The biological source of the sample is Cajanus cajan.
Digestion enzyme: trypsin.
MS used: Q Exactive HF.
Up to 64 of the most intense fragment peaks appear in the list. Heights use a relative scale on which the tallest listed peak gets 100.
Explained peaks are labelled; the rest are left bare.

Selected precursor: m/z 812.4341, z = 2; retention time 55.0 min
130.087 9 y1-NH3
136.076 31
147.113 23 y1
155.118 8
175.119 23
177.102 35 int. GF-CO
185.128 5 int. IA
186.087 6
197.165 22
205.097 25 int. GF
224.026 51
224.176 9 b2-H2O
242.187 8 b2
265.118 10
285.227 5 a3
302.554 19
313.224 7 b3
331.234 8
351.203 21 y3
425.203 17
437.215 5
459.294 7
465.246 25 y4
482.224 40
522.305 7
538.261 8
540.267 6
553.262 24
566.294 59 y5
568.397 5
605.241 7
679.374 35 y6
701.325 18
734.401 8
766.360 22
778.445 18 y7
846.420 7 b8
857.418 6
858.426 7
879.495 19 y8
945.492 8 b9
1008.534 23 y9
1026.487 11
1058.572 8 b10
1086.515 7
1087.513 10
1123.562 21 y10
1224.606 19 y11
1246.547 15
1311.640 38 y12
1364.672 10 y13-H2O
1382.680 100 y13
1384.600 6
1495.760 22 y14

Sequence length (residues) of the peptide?
Residues: 15.

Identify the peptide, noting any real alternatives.
KIASTDETVITNGFK (confidence 0.99)

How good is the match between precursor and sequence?
The calculated m/z comes out at 812.4331, for an error of +1.3 ppm.